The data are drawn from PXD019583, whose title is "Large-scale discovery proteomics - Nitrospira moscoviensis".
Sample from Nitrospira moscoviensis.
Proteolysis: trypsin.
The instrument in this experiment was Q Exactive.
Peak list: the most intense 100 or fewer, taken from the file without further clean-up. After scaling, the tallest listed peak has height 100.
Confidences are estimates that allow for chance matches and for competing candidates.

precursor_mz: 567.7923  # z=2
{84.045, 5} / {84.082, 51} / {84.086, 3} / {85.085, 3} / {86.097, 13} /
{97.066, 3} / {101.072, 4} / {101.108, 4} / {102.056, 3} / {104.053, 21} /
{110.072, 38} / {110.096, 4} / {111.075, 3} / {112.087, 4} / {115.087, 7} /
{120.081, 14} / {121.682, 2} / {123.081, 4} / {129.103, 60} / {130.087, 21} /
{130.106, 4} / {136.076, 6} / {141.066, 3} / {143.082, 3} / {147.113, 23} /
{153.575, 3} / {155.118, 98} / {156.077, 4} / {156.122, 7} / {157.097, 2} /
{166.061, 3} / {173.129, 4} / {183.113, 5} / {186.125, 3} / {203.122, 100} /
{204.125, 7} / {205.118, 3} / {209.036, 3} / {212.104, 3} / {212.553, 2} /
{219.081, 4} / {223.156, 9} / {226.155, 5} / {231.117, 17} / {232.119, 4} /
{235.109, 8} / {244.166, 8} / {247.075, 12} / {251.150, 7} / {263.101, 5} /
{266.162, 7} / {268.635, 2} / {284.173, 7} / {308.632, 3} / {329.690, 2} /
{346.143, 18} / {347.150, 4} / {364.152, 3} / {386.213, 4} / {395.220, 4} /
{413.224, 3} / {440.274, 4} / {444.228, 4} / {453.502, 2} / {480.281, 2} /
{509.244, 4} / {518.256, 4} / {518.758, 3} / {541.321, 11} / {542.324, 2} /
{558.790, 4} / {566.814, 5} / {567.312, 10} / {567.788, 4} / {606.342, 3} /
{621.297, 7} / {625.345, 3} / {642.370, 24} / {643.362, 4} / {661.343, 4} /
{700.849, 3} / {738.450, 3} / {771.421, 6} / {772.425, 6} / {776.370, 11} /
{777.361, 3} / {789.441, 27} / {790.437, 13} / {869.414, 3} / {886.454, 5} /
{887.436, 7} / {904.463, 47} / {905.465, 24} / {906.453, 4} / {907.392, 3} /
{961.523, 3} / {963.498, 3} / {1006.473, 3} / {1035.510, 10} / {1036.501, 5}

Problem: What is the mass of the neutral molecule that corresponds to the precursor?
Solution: 1133.570 Da, calculated as (m/z − 1.00728) × 2.

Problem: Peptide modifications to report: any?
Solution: No, none.

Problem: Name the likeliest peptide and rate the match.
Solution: VMDFTTRHK 99%

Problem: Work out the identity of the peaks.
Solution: 203.12 (a2), 129.10 (y1-H2O), 84.08 (Imm-K-NH3), 904.46 (y7), 110.07 (Imm-H), 789.44 (y6), 642.37 (y5), 905.47 (y7 13C), 147.11 (y1), 104.05 (Imm-M), 130.09 (y1-NH3), 346.14 (b3), 231.12 (b2), 120.08 (Imm-F), 790.44 (y6 13C), 247.08 (internal-MD), 541.32 (y4), 1035.51 (y8), 235.11 (internal-DF-CO), 266.16 (y2-H2O), 204.13 (a2 13C), 887.44 (y7-NH3), 284.17 (y2), 771.42 (y6-H2O), 772.43 (y6-H2O 13C), 263.10 (internal-DF), 886.45 (y7-H2O), 518.26 (y8 2+), 112.09 (Imm-R-NH3), 386.21 (y6-H2O 2+), 232.12 (b2 13C), 395.22 (y6 2+), 558.79 (prec-H2O 2+), 440.27 (y3), 130.11 (y1-H2O 13C), 347.15 (b3 13C), 567.79 (prec 2+), 219.08 (internal-MD-CO), 101.11 (Imm-K), 444.23 (y7-NH3 2+), 625.35 (y5-NH3), 518.76 (y8 2+ 13C), 364.15 (internal-DFT), 111.08 (Imm-H 13C), 85.09 (Imm-K-NH3 13C), 542.32 (y4 13C)

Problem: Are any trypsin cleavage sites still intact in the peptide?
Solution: Count: 1. Location: after R7.

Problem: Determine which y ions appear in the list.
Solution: y1, y2, y3, y4, y5, y6, y7 and y8.

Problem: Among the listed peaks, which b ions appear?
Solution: b2 and b3.

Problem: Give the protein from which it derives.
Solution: Bacterioferritin (bfrA, A0A0K2G9N6), residues 111 to 119.